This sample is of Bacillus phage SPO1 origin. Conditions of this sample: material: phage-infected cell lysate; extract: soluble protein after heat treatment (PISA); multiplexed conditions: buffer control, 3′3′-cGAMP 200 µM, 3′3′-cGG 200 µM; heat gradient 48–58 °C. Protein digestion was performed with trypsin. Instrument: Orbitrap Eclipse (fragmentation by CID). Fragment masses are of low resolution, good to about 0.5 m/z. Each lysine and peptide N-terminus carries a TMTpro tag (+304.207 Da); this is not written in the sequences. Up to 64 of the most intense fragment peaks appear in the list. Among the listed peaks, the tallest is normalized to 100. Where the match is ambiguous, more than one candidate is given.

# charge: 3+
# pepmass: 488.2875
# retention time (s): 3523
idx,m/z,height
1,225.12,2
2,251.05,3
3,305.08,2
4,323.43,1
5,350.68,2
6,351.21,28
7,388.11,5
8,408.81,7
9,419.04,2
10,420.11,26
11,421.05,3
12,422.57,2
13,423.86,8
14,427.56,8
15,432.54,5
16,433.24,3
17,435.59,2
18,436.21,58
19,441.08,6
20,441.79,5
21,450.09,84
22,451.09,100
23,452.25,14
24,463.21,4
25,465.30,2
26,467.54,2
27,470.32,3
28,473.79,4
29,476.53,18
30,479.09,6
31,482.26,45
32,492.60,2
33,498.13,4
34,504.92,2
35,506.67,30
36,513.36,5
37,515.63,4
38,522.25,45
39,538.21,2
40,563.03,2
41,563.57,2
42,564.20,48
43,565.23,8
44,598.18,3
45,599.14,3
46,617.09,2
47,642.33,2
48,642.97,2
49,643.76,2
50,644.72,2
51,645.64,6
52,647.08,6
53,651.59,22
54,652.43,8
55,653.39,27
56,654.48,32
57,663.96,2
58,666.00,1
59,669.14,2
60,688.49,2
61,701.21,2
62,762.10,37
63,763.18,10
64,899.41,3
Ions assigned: 451.09 is y1 +K; 564.20 is y2 +L; 351.21 is y3++ +H; 408.81 is y4++ +D; 522.25 is y6++ +IN; 420.11 is b1 +D; 647.08 is b3 +IN; 762.10 is b4 +D; 899.41 is b5 +H; 450.09 is b5++; 506.67 is b6++ +L; 482.26 is precursor-H2O+++; 421.05 is b1 isotope; 452.25 is y1 isotope; 565.23 is y2 isotope; 763.18 is b4 isotope
Rank 1: DINDHLK (confident, 99%)
Chemical formula: C52[13C]14H109N13[15N]4O19
Calculated monoisotopic mass: 1461.8437 Da
Matched intensity: 63%
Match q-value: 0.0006
Neutral mass: 1461.841 Da
Stretches of unproven order: I2-N3